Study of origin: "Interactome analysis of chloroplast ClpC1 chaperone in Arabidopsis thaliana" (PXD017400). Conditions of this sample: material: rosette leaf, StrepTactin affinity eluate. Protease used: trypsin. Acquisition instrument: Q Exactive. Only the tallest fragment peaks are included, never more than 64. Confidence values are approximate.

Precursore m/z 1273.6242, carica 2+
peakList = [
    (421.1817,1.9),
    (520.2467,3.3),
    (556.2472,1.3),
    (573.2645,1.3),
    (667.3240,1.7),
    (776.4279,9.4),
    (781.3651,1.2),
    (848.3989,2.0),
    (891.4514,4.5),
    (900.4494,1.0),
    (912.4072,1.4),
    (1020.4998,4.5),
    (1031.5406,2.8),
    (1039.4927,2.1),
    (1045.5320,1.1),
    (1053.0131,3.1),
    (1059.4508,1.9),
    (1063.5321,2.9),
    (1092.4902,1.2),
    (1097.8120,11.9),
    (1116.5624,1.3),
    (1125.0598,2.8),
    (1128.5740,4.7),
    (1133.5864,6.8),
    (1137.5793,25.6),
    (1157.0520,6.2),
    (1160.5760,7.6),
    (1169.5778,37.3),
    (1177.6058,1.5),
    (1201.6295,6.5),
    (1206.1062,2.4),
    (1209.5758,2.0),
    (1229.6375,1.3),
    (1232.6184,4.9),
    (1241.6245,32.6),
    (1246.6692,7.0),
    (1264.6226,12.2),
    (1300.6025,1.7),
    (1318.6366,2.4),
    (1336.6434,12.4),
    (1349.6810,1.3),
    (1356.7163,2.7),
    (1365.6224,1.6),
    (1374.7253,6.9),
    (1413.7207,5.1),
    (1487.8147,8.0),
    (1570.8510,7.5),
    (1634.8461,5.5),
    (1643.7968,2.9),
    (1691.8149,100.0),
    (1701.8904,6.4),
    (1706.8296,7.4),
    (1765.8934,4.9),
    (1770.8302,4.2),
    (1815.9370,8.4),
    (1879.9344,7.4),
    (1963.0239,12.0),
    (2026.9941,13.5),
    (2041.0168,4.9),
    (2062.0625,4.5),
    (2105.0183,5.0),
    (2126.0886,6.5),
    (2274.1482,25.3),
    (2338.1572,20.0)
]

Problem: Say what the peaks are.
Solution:
b4: 421.1817
b5: 520.2467
b6: 667.3240
y7: 776.4279
b7: 781.3651
y8: 891.4514
b8: 912.4072
y9: 1020.4998
y18-CH4SO²⁺: 1031.5406
b9: 1059.4508
y18²⁺: 1063.5321
y10-NH3: 1116.5624
y10: 1133.5864
y20-CH4SO²⁺: 1137.5793
b20²⁺: 1157.0520
y20-H2O²⁺: 1160.5760
y20²⁺: 1169.5778
y11-NH3: 1229.6375
p-CH4SO²⁺: 1241.6245
y11: 1246.6692
p-H2O²⁺: 1264.6226
b11: 1300.6025
b12-CH4SO: 1349.6810
y12-H2O: 1356.7163
y12: 1374.7253
y13: 1487.8147
y14-CH4SO: 1570.8510
y14: 1634.8461
y15-CH4SO: 1701.8904
b15-CH4SO: 1706.8296
y15: 1765.8934
b15: 1770.8302
y16-CH4SO: 1815.9370
y16: 1879.9344
y17: 2026.9941
y18-CH4SO: 2062.0625
y18: 2126.0886
y20-CH4SO: 2274.1482
y20: 2338.1572

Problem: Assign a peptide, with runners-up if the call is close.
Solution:
1) AHPDVFNMM[Oxidation]LQILEDGRLTDSK [0.99]

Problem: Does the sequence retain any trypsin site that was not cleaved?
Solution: Yes; the enzyme missed 1, after R17.

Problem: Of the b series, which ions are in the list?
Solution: b4, b5, b6, b7, b8, b9, b11, b15 and b20.